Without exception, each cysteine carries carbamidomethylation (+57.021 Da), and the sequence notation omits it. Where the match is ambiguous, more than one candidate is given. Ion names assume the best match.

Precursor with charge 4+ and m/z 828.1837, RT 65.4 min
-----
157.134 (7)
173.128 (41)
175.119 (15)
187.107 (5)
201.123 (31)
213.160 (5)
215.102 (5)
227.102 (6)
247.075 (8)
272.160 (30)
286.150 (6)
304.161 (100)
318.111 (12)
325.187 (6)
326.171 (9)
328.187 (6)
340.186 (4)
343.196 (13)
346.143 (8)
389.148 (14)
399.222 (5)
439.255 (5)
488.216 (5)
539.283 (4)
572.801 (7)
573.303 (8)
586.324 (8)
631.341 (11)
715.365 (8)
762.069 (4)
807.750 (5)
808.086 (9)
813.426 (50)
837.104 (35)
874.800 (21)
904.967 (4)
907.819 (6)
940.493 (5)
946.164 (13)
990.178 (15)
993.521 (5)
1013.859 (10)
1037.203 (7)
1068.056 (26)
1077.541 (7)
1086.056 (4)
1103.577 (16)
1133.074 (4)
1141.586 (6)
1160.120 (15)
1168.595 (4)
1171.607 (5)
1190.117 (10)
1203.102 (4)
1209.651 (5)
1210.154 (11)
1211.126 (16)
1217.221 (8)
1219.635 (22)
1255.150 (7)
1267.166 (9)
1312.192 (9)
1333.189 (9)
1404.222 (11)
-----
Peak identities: 175.119 -> y1; 304.161 -> y2; 631.341 -> y5; 572.801 -> y9 2+; 1086.056 -> y19 2+; 762.069 -> y20 3+; 1219.635 -> y22 2+; 813.426 -> y22 3+; 1255.150 -> y23 2+; 837.104 -> y23 3+; 874.800 -> y24 3+; 907.819 -> y25 3+; 946.164 -> y26 3+; 1037.203 -> y29 3+; 201.123 -> b2; 272.160 -> b3; 343.196 -> b4; 286.150 -> y2-H2O; 1077.541 -> y19-NH3 2+; 1211.126 -> y22-NH3 2+; 325.187 -> b4-H2O; 173.128 -> a2; 187.107 -> int. DV-CO; 213.160 -> int. VL; 215.102 -> int. DV; 247.075 -> int. MD; 318.111 -> int. AMD; 328.187 -> int. DVL; 346.143 -> int. MDV; 389.148 -> int. AAMD; 399.222 -> int. DVLA; 573.303 -> y9 2+ isotope
Proposed peptide: TVAAMDVLAPGIGEIIGGSQREERLDVLDER, firm, 99%
PTMs: none | Chemical formula: C140H237N41O49S | Precursor error: +0.7 ppm | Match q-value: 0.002 | From protein: Asparagine--tRNA ligase (asnS, P58694) | Location: 376-406 | Organism: Escherichia coli | Observed mass: 3308.706 Da | Residues whose order the peaks leave open: T1-V2, P10-G11, G13-E22, E23-D26, V27-D29

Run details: Origin (species): Escherichia coli. Recorded for this sample: material: Fanconi anaemia monoubiquitin ligase complex; extract: SCX fractionation; fraction: SCX 16. The protease here was trypsin. Instrument: Q Exactive.